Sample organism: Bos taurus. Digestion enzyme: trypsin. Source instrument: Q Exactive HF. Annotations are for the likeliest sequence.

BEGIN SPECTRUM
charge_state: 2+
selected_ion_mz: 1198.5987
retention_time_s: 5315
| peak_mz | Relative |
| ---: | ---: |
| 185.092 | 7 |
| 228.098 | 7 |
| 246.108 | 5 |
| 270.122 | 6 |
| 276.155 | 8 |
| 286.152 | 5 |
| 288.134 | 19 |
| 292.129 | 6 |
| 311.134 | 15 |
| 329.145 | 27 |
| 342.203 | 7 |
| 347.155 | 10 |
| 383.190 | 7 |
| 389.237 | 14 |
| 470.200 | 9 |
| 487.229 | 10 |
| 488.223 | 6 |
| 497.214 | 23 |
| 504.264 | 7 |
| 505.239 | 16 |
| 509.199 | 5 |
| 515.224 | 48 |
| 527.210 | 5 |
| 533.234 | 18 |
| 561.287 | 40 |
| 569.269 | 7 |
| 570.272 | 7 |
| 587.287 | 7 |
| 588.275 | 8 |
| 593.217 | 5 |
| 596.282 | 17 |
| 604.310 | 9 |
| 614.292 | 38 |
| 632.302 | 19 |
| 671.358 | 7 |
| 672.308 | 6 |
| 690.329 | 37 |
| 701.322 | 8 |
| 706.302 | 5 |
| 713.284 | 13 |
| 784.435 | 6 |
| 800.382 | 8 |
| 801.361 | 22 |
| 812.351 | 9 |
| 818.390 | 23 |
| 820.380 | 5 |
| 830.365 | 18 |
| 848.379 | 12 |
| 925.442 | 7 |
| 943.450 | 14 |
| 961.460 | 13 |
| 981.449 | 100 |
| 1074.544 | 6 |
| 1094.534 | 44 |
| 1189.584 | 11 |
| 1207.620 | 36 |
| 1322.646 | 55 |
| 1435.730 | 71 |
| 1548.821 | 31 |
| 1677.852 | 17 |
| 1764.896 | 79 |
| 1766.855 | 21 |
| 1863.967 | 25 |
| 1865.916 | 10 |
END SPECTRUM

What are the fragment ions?
b3-H2O: 228.10
b3: 246.11
internal TW-H2O: 270.12
y2: 276.16
internal WV: 286.15
internal TW: 288.13
internal YQ: 292.13
b4-H2O: 329.15
internal ILD: 342.20
b4: 347.16
y3: 389.24
y4: 504.26
a5: 505.24
b5-H2O: 515.22
b5: 533.23
y5: 561.29
y10++: 604.31
b6-H2O: 614.29
b6: 632.30
y6: 690.33
b7-H2O: 701.32
y7-H2O: 800.38
y7-NH3: 801.36
y7: 818.39
a8: 820.38
b8-H2O: 830.37
b8: 848.38
b9-H2O: 943.45
b9: 961.46
y8: 981.45
b10: 1074.54
y9: 1094.53
y10: 1207.62
y11: 1322.65
y12: 1435.73
y13: 1548.82
y14: 1677.85
y15: 1764.90
y16: 1863.97

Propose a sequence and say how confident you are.
SGTTWVSEILDLIYQEGDLEK
Estimated confidence: 0.99

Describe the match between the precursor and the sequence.
That is an error of +1.4 ppm, since the calculated m/z is 1198.5970.

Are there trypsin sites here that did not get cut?
No missed cleavages.

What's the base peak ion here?
The peak at m/z 981.449 is y8: the last 8 residues (YQEGDLEK), charge 1+.

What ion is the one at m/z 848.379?
m/z 848.379 is identified as b8, representing the first 8 residues (SGTTWVSE), charge 1+.